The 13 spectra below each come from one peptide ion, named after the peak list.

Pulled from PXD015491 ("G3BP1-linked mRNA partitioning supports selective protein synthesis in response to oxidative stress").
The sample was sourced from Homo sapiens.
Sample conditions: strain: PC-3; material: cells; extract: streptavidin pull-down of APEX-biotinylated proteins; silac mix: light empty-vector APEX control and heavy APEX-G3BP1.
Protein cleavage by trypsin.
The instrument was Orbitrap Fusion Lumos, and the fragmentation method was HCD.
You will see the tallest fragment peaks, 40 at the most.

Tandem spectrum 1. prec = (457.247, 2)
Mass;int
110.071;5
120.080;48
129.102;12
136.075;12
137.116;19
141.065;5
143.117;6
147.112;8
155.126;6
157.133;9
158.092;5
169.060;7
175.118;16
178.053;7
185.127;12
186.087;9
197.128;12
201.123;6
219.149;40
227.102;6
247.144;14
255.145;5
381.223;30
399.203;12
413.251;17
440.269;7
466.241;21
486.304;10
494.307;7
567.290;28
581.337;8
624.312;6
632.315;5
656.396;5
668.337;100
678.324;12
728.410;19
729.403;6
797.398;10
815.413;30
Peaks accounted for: [(120.080, "immonium F"), (137.116, "y1-H2O"), (155.126, "y1"), (158.092, "a2"), (169.060, "b2-NH3"), (186.087, "b2"), (381.223, "y3"), (494.307, "y4"), (581.337, "y5"), (728.410, "y6")]
Call: ANFSLPEK[+8.0142]
Certainty: almost certain, 99%
Chemical formula: C35[13C]6H64N8[15N]2O13 | Order taken from the database: A1-N2, P6-E7

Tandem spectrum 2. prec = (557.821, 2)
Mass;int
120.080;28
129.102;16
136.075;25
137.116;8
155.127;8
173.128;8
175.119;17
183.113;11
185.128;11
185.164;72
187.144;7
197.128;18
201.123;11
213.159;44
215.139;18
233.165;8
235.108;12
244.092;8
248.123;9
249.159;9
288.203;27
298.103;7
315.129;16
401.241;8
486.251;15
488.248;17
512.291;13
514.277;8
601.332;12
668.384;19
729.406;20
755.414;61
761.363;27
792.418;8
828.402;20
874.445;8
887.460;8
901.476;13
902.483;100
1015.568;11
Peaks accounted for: [(120.080, "immonium F"), (137.116, "y1-H2O"), (155.127, "y1"), (185.164, "a2"), (213.159, "b2"), (235.108, "internal FS"), (668.384, "y7"), (755.414, "y8"), (902.483, "y9"), (1015.568, "y10")]
Call: VLFSSNGGVVK[+8.0142]
Certainty: almost certain, 99%
Chemical formula: C44[13C]6H83N11[15N]2O15 | Order taken from the database: S5-V10

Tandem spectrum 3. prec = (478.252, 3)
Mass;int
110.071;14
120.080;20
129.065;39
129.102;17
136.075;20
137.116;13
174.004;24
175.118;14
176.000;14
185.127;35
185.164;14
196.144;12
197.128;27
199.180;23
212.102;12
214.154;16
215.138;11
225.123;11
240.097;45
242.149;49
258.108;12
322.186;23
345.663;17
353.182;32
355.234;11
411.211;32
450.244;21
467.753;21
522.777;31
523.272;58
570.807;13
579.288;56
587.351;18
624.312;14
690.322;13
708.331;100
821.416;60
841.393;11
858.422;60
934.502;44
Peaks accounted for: [(110.071, "immonium H"), (185.127, "y1"), (214.154, "internal QL-CO"), (240.097, "b2-H2O"), (242.149, "internal QL"), (258.108, "b2"), (322.186, "y2"), (345.663, "y5-H2O^2+"), (353.182, "b3-H2O"), (355.234, "internal LQL"), (411.211, "y6^2+"), (450.244, "y3"), (467.753, "y7^2+"), (522.777, "y8-H2O^2+"), (523.272, "y8-NH3^2+"), (579.288, "y4"), (690.322, "y5-H2O"), (708.331, "y5"), (821.416, "y6"), (934.502, "y7")]
Call: EQLQLLEEQHR[+10.0083]
Certainty: almost certain, 99%
Chemical formula: C54[13C]6H99N15[15N]4O21 | Order taken from the database: E1-Q2, L3-Q4

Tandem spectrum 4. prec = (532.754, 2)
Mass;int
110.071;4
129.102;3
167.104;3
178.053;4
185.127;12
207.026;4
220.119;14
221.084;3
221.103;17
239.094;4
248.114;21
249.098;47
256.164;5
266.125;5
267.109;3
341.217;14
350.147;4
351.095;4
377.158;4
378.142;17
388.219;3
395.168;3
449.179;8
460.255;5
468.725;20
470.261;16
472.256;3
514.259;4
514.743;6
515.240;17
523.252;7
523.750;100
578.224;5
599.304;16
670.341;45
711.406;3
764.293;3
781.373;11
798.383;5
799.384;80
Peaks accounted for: [(110.071, "immonium H"), (185.127, "y1"), (248.114, "b2-H2O"), (249.098, "b2-NH3"), (266.125, "b2"), (267.109, "internal HE"), (341.217, "y3"), (377.158, "b3-H2O"), (378.142, "b3-NH3"), (395.168, "b3"), (449.179, "b4-NH3"), (468.725, "y8^2+"), (470.261, "y4"), (523.750, "precursor-H2O^2+"), (578.224, "b5-NH3"), (599.304, "y5"), (670.341, "y6"), (764.293, "b7-NH3"), (781.373, "y7-H2O"), (799.384, "y7")]
Call: QHEAEEGVR[+10.0083]
Certainty: almost certain, 99%
Chemical formula: C36[13C]6H67N11[15N]4O17 | Order taken from the database: G7-V8

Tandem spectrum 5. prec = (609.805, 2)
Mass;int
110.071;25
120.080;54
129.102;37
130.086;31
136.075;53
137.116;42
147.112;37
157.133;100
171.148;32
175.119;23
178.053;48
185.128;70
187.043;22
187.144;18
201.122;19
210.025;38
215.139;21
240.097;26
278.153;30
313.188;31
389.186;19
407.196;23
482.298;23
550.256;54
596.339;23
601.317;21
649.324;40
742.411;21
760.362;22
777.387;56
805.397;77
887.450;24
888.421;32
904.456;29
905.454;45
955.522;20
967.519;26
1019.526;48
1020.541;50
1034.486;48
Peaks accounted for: [(129.102, "y1-H2O"), (130.086, "y1-NH3"), (147.112, "y1"), (157.133, "a2"), (185.128, "b2"), (278.153, "y2"), (389.186, "y3-H2O"), (407.196, "y3"), (550.256, "y4"), (649.324, "y5"), (760.362, "y6-NH3"), (777.387, "y6"), (888.421, "y7-NH3"), (905.454, "y7"), (1034.486, "y8")]
Call: ALEQQVE[+14.0157]EMK
Certainty: highly likely, 90%
Chemical formula: C51H87N13O19S | Order taken from the database: A1-L2

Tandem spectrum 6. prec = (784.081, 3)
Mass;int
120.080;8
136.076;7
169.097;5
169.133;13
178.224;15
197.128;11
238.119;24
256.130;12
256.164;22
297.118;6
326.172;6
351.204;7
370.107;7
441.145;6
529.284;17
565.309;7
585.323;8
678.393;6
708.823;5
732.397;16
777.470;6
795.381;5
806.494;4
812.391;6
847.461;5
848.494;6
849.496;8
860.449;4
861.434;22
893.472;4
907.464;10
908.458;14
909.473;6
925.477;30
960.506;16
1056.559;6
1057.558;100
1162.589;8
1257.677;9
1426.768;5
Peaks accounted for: [(120.080, "immonium F"), (169.097, "internal PA"), (169.133, "internal PV-CO"), (197.128, "internal PV"), (238.119, "internal PAS-H2O"), (256.130, "internal PAS"), (256.164, "y2"), (326.172, "internal PVE"), (529.284, "y9^2+"), (585.323, "y5"), (732.397, "y6"), (812.391, "b10"), (861.434, "y7"), (907.464, "b11-H2O"), (908.458, "b11-NH3"), (925.477, "b11"), (960.506, "y8"), (1057.558, "y9"), (1162.589, "b14-H2O"), (1257.677, "y11")]
Call: ASGPGLNASGIPASLPVEFTIDAR[+10.0083]
Certainty: highly likely, 90%
Chemical formula: C97[13C]6H166N24[15N]4O34 | Order taken from the database: A1-G10, P12-A13, S14-L15, T20-D22, A23-R24

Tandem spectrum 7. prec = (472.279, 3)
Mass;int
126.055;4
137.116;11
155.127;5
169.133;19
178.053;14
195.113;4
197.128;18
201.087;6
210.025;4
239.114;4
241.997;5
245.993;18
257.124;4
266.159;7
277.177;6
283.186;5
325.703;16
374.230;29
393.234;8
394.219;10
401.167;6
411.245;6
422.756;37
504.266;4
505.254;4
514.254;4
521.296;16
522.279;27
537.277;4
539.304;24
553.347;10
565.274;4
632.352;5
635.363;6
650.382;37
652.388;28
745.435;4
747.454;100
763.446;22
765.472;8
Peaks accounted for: [(137.116, "y1-H2O"), (155.127, "y1"), (266.159, "y2-NH3"), (283.186, "y2"), (393.234, "y3-H2O"), (394.219, "y3-NH3"), (401.167, "internal AEAE"), (411.245, "y3"), (521.296, "y4-H2O"), (522.279, "y4-NH3"), (539.304, "y4"), (632.352, "b6-H2O"), (635.363, "y5-NH3"), (652.388, "y5"), (745.435, "b7-H2O"), (763.446, "b7"), (765.472, "y6")]
Call: LK[+8.0142]AEAELLQQQK[+8.0142]
Certainty: almost certain, 99%
Chemical formula: C49[13C]12H107N13[15N]4O20 | Order taken from the database: L1-E6

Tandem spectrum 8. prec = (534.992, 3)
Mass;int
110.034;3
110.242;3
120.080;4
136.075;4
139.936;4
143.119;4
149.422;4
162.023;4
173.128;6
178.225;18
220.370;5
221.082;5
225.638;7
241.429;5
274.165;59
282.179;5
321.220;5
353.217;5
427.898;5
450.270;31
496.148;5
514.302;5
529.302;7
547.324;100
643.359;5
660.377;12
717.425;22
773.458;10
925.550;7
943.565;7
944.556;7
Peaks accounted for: [(120.080, "immonium F"), (225.638, "y4^2+"), (274.165, "y5^2+"), (282.179, "y2"), (353.217, "y3"), (450.270, "y4"), (547.324, "y5"), (660.377, "b6"), (717.425, "y7"), (773.458, "b7"), (925.550, "b9-H2O"), (943.565, "b9")]
Call: LLGQFTLIGIPPAPR[+10.0083]
Certainty: almost certain, 99%
Chemical formula: C70[13C]6H125N15[15N]4O18 | Order taken from the database: L1-T6, P14-R15

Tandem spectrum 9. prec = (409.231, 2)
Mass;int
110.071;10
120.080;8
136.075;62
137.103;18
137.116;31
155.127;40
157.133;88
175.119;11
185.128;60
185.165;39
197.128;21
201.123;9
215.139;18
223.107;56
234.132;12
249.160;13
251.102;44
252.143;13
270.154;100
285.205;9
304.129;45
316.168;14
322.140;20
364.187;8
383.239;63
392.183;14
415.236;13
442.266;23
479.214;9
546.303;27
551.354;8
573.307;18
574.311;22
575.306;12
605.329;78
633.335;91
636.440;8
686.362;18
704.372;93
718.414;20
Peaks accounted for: [(136.075, "immonium Y"), (137.116, "y1-H2O"), (155.127, "y1"), (157.133, "a2"), (185.128, "b2"), (223.107, "internal SY-CO"), (251.102, "internal SY"), (252.143, "y2-H2O"), (270.154, "y2"), (304.129, "internal ASY-H2O"), (322.140, "internal ASY"), (364.187, "internal SYL"), (383.239, "y3"), (392.183, "internal YLD"), (479.214, "internal SYLD"), (546.303, "y4"), (633.335, "y5"), (686.362, "y6-H2O"), (704.372, "y6")]
Call: LASYLDK[+8.0142]
Certainty: almost certain, 99%
Chemical formula: C31[13C]6H60N6[15N]2O12 | Order taken from the database: none

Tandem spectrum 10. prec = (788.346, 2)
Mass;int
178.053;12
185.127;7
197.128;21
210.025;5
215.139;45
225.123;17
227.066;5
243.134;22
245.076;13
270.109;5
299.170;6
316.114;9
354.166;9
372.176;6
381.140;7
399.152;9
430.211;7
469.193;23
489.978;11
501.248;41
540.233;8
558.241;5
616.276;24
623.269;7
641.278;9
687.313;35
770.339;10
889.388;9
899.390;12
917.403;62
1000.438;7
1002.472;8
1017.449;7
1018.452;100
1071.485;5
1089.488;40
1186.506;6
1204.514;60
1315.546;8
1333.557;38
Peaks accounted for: [(185.127, "y1"), (215.139, "a2"), (225.123, "b2-H2O"), (227.066, "internal ED-H2O"), (243.134, "b2"), (245.076, "internal ED"), (299.170, "y2"), (316.114, "internal EDA"), (354.166, "b3-H2O"), (372.176, "b3"), (430.211, "y3"), (469.193, "b4-H2O"), (501.248, "y4"), (540.233, "b5-H2O"), (558.241, "b5"), (616.276, "y5"), (641.278, "b6-H2O"), (687.313, "y6"), (889.388, "b8"), (899.390, "y8-H2O"), (917.403, "y8"), (1000.438, "y9-H2O"), (1018.452, "y9"), (1071.485, "y10-H2O"), (1089.488, "y10"), (1186.506, "y11-H2O"), (1204.514, "y11"), (1315.546, "y12-H2O"), (1333.557, "y12")]
Call: ELEDATETADAMNR[+10.0083]
Certainty: almost certain, 99%
Chemical formula: C55[13C]6H100N14[15N]4O28S | Order taken from the database: E1-L2, E7-T8

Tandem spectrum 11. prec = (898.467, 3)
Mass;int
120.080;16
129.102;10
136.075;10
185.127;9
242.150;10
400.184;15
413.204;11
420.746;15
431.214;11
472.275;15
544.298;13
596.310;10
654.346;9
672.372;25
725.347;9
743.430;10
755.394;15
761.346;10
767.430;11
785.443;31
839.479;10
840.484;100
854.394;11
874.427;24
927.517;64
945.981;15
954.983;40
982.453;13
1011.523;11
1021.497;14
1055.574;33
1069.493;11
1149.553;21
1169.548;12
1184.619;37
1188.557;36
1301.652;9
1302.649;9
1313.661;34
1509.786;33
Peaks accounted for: [(185.127, "y1"), (242.150, "internal IQ"), (400.184, "internal PSQS"), (413.204, "b4-H2O"), (420.746, "y8^2+"), (431.214, "b4"), (472.275, "y4"), (544.298, "b5"), (596.310, "internal PSQSPV"), (654.346, "b6-H2O"), (743.430, "y7"), (755.394, "y14^2+"), (767.430, "b7-H2O"), (785.443, "b7"), (840.484, "y8"), (927.517, "y9"), (945.981, "y18-H2O^2+"), (954.983, "y18^2+"), (1011.523, "y19^2+"), (1055.574, "y10"), (1184.619, "b11"), (1313.661, "y12"), (1509.786, "b14")]
Call: VTTEIQLPSQSPVEEQSPASLSSLR[+10.0083]
Certainty: almost certain, 99%
Chemical formula: C108[13C]6H191N27[15N]4O43 | Order taken from the database: V1-E4, P8-S11, P12-V13, A19-L21, S22-L24

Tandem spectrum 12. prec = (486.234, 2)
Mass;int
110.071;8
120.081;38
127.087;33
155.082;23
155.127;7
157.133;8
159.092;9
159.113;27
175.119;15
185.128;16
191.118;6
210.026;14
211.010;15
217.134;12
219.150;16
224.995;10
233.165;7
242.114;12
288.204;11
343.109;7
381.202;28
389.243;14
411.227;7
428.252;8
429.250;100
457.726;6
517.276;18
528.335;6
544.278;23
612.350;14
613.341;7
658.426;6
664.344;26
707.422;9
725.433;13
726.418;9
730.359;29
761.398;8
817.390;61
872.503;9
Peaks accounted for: [(120.081, "immonium F"), (127.087, "a2"), (155.082, "b2"), (159.092, "immonium W"), (185.128, "y1"), (242.114, "b3"), (429.250, "y3"), (457.726, "y7^2+"), (544.278, "y4"), (730.359, "y5"), (817.390, "y6")]
Call: GPSWDPFR[+10.0083]
Certainty: almost certain, 99%
Chemical formula: C39[13C]6H60N8[15N]4O12 | Order taken from the database: P6-F7

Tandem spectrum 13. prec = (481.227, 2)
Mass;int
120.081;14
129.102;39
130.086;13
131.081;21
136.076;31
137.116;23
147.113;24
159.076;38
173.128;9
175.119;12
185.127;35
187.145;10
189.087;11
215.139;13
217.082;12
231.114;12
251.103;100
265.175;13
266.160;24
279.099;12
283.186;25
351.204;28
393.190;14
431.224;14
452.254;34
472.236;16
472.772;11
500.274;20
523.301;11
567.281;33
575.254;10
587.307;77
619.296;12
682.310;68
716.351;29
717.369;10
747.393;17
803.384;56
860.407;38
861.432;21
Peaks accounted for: [(131.081, "a2"), (159.076, "b2"), (185.127, "y1"), (393.190, "y7-H2O^2+"), (500.274, "y4"), (587.307, "y5"), (716.351, "y6"), (803.384, "y7"), (860.407, "y8")]
Call: TGSESSIDR[+10.0083]
Certainty: almost certain, 99%
Chemical formula: C30[13C]6H62N8[15N]4O18 | Order taken from the database: S6-D8